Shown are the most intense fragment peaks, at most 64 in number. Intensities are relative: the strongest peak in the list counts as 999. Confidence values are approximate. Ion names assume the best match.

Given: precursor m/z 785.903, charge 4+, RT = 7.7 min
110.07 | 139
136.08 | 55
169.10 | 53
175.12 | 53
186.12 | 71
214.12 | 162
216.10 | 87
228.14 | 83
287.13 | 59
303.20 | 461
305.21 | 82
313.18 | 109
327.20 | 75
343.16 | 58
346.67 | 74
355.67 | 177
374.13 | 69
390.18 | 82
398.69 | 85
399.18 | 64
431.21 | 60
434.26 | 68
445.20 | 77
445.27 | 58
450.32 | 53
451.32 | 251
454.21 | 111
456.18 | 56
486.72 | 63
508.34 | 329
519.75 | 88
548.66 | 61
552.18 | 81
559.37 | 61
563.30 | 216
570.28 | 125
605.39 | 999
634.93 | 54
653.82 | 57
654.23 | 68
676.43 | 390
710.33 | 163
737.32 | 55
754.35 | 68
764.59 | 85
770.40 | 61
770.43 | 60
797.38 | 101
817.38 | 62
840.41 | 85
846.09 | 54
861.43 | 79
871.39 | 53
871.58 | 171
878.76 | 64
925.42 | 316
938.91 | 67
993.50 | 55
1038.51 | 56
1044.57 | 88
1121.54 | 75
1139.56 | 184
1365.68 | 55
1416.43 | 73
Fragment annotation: y1 +K(+304.21) at 451.32 | y2 +G at 508.34 | y3 +P at 605.39 | y3(2+) at 303.20 | y4 +A at 676.43 | y6(2+) +NV at 445.27 | b1 +(+304.21)-E at 434.26 | b2 +E at 563.30 | b3 +M(+15.99) at 710.33 | b5 +SQ at 925.42 | b6 +L at 1038.51 | b7 +T at 1139.56 | b5-CH4SO at 861.43 | b7-H2O at 1121.54 | internal AP at 169.10 | internal VN-CO at 186.12 | internal VN at 214.12 | internal SQ at 216.10 | internal TGQ at 287.13 | internal VNV at 313.18 | internal INV at 327.20 | internal NVE at 343.16 | cleaved tag at 305.21
ID: (+304.21)-EEM(+15.99)SQLTGQNSGDVNVEINVAPGK(+304.21)
Assignment confidence: 99%
Other contenders: none in contention
Chemical formula: C119[13C]14H220N32[15N]4O48S; Share of listed intensity explained: 58%; Bond coverage: 11 of 23; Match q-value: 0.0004; Protein: Keratin, type I cytoskeletal 9 (KRT9, P35527); Protein positions: 294-317; Taxon: Homo sapiens; Observed mass: 3139.583 Da; Order not shown by the fragments: S4-Q5, G8-I18, N19-V20

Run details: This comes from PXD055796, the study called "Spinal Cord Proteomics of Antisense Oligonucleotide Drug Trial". Organism(s): Homo sapiens. Sample conditions: run type: fraction series; material: spinal cord tissue; extract: high-pH reversed-phase peptide fraction; fraction: 56. The protease used was trypsin. Spectra were acquired by HCD fragmentation; the instrument was Orbitrap Astral.